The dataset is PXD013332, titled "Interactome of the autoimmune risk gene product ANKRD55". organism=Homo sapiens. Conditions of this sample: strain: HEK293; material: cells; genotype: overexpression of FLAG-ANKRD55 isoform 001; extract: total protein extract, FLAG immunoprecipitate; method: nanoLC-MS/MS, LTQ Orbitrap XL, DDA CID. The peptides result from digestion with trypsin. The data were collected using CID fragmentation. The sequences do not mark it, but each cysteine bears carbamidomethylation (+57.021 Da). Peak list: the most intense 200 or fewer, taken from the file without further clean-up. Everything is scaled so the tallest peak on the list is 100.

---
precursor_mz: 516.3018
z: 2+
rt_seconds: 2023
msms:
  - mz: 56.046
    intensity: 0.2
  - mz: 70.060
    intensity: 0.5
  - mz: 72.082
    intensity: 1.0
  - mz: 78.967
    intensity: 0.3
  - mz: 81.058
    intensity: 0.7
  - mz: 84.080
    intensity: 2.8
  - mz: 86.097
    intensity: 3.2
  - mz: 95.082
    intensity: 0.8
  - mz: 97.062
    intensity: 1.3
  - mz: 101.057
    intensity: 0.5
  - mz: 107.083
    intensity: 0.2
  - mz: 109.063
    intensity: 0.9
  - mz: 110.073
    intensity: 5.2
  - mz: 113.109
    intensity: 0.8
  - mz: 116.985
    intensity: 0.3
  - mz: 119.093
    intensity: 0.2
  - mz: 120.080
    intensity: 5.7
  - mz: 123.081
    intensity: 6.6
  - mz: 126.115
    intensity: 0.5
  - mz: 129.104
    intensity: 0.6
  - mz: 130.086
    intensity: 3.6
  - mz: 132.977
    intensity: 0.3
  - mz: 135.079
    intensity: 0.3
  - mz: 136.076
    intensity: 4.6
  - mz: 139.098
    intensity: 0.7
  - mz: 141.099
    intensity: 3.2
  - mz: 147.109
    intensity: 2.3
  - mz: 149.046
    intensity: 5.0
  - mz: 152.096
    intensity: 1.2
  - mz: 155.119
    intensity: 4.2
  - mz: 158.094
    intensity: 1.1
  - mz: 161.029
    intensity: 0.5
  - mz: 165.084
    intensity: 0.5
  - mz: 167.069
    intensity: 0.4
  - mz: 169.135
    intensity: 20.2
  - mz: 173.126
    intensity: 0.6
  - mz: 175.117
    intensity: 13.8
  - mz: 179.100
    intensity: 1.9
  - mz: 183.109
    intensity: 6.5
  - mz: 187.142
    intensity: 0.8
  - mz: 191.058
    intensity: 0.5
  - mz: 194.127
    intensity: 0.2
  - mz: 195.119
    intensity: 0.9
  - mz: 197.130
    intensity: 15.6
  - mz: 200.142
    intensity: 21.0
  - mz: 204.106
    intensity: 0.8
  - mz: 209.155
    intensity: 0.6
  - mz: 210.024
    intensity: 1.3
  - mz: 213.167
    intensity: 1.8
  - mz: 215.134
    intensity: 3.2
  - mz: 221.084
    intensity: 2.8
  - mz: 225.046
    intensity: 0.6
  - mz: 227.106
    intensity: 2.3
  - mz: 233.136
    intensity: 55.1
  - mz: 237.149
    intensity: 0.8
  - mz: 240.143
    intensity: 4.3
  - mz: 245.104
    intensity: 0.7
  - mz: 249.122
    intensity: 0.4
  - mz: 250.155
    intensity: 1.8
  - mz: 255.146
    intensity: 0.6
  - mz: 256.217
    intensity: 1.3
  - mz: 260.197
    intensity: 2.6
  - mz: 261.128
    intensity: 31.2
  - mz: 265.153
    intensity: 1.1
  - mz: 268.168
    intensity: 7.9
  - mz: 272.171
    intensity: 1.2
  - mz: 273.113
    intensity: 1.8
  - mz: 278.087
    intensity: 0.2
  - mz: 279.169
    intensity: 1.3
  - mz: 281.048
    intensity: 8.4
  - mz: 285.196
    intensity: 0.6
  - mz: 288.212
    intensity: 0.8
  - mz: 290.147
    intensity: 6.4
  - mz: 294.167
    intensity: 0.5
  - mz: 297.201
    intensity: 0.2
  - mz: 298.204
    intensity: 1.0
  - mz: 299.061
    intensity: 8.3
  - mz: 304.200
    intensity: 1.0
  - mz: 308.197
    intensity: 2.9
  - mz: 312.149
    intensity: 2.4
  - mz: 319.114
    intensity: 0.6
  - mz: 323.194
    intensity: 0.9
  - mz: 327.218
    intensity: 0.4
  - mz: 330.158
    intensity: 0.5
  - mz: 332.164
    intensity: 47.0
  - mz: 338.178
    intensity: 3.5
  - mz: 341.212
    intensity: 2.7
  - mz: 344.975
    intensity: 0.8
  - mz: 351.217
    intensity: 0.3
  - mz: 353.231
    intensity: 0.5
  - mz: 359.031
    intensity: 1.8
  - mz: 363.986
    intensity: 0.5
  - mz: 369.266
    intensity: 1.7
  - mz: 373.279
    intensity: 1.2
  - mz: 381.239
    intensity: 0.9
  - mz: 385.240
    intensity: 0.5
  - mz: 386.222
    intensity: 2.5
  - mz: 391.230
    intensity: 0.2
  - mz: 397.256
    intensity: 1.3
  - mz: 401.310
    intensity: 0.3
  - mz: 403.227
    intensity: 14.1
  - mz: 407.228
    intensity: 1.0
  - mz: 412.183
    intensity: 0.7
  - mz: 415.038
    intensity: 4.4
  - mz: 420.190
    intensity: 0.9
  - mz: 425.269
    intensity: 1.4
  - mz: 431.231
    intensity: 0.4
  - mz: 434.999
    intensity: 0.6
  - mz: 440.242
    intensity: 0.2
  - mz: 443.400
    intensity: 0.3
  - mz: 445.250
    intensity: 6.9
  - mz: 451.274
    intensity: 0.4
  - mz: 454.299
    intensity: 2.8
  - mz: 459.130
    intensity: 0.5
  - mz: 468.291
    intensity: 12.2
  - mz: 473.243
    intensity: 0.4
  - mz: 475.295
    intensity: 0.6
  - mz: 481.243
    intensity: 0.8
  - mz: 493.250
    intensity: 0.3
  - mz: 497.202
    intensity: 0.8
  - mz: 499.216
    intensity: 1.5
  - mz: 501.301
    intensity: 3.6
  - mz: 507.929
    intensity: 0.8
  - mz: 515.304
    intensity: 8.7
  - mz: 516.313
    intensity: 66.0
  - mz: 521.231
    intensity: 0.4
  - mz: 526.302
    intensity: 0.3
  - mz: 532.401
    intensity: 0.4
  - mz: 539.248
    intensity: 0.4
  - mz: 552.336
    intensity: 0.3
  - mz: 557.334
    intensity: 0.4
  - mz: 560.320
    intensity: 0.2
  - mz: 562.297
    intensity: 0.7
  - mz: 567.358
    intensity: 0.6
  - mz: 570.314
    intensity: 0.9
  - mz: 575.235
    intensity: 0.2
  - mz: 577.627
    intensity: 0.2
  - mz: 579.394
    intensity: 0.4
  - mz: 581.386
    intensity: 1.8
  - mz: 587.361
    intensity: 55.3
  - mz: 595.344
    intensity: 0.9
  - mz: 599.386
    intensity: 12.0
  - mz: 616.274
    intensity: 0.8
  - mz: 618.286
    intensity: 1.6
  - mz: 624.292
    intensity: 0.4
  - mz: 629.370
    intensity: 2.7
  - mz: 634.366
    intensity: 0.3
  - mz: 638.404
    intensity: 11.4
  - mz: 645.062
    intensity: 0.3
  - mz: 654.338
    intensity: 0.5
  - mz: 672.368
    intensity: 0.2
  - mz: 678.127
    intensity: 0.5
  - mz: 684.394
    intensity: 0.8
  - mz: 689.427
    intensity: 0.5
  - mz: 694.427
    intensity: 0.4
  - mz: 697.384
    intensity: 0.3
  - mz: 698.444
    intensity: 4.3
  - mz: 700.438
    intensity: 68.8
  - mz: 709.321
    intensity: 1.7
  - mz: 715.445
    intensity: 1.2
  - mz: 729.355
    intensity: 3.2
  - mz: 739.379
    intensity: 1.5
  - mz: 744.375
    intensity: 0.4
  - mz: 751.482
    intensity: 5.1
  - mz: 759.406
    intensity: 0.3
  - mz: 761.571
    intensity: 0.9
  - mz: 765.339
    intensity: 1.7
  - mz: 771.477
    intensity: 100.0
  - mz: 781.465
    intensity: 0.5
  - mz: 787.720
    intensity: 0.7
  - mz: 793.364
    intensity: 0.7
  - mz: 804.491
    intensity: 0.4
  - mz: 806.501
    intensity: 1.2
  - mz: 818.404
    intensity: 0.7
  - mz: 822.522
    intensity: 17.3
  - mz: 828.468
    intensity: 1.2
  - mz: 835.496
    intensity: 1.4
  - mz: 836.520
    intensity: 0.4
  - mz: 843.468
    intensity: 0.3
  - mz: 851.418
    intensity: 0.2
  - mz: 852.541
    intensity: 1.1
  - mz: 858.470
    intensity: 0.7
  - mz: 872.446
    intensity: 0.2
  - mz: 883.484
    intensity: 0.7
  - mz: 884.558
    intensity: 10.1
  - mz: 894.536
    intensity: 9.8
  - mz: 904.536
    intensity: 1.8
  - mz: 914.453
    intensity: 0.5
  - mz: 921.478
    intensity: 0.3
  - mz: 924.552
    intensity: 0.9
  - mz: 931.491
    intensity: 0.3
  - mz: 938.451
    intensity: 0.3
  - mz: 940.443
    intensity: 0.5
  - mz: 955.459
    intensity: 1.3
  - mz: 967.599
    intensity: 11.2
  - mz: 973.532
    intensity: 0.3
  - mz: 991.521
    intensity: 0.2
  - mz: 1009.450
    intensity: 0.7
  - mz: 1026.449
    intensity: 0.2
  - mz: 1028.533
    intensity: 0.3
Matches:
- M(+15.99)LALALLDR	almost certain
Modifications: oxidation on M1; Monoisotopic mass: 1030.5845 Da; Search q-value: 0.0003; Organism: Homo sapiens; Precursor neutral mass: 1030.589 Da; Order not fixed by the main ion series: A5-L6
What each peak is:
m/z 771.477: y_7
m/z 700.438: y_6
m/z 332.164: b_3
m/z 261.128: b_2
m/z 197.130: b_2-CH4SO
m/z 403.227: y_3
m/z 175.117: y_1
m/z 884.558: y_8
m/z 268.168: b_3-CH4SO
m/z 445.250: b_4
m/z 290.147: y_2
m/z 86.097: Imm-L/I
m/z 629.370: b_6
m/z 158.094: y_1-NH3